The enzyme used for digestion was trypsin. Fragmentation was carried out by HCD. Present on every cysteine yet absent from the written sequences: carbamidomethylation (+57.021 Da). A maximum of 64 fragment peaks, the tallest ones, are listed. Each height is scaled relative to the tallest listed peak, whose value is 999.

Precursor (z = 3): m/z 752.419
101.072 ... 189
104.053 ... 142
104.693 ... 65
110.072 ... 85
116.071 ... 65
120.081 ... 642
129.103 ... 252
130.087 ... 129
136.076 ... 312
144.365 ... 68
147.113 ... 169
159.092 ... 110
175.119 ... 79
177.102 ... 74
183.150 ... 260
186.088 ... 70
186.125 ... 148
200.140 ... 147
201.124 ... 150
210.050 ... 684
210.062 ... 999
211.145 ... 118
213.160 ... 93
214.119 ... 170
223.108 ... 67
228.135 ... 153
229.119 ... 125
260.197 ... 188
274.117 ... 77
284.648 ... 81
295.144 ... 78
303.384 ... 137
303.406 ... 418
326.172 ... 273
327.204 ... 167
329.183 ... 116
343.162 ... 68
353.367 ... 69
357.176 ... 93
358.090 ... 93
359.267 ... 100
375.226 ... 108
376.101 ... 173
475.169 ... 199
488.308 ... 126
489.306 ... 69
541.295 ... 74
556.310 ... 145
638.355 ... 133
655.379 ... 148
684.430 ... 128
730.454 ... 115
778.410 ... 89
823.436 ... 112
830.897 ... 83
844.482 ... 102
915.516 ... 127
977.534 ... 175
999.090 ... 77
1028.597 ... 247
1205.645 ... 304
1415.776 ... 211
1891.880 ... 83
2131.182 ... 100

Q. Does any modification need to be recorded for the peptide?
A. Nope.

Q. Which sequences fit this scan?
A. QVTLNVGQPLDLNDFILDLK - 99%

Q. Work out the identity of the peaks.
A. y1 +K 147.113 | y2 +L 260.197 | y3 +D 375.226 | y4 +L 488.308 | y8 977.534 | y10 +DL 1205.645 | y12 +PL 1415.776 | b2 +QV 228.135 | b3 +T 329.183 | b5 +LN 556.310 | b6 +V 655.379 | y1-H2O 129.103 | y1-NH3 130.087 | y6-H2O 730.454 | b6-NH3 638.355 | b8-NH3 823.436 | a1 101.072 | a2 200.140 | int PLD 326.172 | int LNV 327.204 | int DLN 343.162 | Imm-F 120.081